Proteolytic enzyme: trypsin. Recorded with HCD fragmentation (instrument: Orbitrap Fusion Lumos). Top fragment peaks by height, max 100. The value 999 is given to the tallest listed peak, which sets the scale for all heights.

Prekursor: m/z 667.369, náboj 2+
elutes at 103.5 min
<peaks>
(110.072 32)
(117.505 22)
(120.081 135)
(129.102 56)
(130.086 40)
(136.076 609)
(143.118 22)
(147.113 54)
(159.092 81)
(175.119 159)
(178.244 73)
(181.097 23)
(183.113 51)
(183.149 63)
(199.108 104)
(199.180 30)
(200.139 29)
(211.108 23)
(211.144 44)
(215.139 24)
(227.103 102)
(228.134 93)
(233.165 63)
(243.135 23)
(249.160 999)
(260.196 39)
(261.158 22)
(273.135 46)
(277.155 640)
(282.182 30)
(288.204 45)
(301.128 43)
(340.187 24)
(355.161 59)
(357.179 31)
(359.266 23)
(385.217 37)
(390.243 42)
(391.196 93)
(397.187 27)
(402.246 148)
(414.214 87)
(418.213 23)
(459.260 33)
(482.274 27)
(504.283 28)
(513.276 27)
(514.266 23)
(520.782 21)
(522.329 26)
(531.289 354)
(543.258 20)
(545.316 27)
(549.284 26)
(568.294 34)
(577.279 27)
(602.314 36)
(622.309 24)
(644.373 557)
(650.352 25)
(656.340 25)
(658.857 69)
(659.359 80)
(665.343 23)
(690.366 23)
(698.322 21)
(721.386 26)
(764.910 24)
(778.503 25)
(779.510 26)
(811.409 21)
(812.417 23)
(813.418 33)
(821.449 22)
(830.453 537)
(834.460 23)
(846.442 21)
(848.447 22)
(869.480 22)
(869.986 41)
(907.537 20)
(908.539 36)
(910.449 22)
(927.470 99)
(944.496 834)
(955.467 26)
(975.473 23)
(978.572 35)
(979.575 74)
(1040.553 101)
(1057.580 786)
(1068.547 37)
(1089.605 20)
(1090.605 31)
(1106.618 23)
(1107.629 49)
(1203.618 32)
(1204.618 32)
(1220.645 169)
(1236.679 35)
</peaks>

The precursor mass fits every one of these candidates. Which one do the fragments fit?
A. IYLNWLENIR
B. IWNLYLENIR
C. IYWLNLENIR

(A)
b and y ions matched to peaks: 13 for A, 8 for B and 9 for C.

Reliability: confident
Assignments:
249.160: a(2)
944.496: y(7)
1057.580: y(8)
277.155: b(2)
136.076: immonium Y
644.373: y(5)
830.453: y(6)
531.289: y(4)
1220.645: y(9)
175.119: y(1)
402.246: y(3)
1040.553: y(8)-NH3
927.470: y(7)-NH3
228.134: LN internal
391.196: YLN internal
414.214: LNW internal
159.092: immonium W
659.359: precursor-NH3 2+ 13C
658.857: precursor-NH3 2+
273.135: NW-CO internal
288.204: y(2)
301.128: NW internal
390.243: b(3)
385.217: y(3)-NH3
602.314: y(9)-NH3 2+
1203.618: y(9)-NH3
1204.618: y(9)-NH3 13C
357.179: LEN internal
200.139: LN-CO internal
504.283: b(4)
513.276: y(4)-H2O
577.279: YLNW internal
215.139: LE-CO internal
514.266: y(4)-NH3
690.366: b(5)
243.135: LE internal
520.782: y(8)-NH3 2+
543.258: NWLE internal